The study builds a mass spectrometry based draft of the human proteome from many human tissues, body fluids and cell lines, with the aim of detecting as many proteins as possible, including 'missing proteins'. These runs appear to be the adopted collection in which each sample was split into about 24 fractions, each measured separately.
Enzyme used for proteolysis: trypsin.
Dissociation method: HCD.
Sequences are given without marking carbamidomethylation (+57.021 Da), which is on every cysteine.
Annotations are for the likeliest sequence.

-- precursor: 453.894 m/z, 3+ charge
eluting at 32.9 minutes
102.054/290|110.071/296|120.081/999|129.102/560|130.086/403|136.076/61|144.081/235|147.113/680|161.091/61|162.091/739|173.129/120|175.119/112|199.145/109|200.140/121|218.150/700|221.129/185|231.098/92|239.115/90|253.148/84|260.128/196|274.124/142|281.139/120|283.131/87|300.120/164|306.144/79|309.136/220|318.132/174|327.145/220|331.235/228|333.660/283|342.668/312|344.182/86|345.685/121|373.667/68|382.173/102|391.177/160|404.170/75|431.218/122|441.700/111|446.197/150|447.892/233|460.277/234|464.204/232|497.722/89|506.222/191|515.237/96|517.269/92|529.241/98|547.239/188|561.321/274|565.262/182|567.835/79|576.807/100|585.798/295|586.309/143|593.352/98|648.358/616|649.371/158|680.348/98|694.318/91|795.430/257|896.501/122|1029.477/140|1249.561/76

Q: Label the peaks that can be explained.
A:
- 102.054: immonium E
- 110.071: immonium H
- 120.081: immonium F
- 129.102: y1-H2O
- 130.086: y1-NH3
- 147.113: y1
- 162.091: a1
- 200.140: y2-H2O
- 218.150: y2
- 231.098: TE internal
- 239.115: HT internal
- 274.124: b4-H2O++
- 283.131: b4++
- 300.120: STE-H2O internal
- 309.136: b2-H2O
- 318.132: STE internal
- 327.145: b2
- 331.235: y3
- 344.182: TEI internal
- 391.177: b6-H2O++
- 441.700: b7-H2O++
- 446.197: b3-H2O
- 447.892: parent-H2O+++
- 460.277: y4
- 464.204: b3
- 506.222: b8-H2O++
- 517.269: y9++
- 547.239: b4-H2O
- 561.321: y5
- 565.262: b4
- 585.798: y10++
- 648.358: y6
- 694.318: b5-H2O
- 795.430: y7

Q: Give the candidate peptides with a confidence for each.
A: (ac)-FHHTFSTEIAK
Certainty: 0.99
Next best: none

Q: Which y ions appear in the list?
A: y1, y2, y3, y4, y5, y6, y7, y9 and y10.

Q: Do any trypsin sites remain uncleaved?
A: Zero.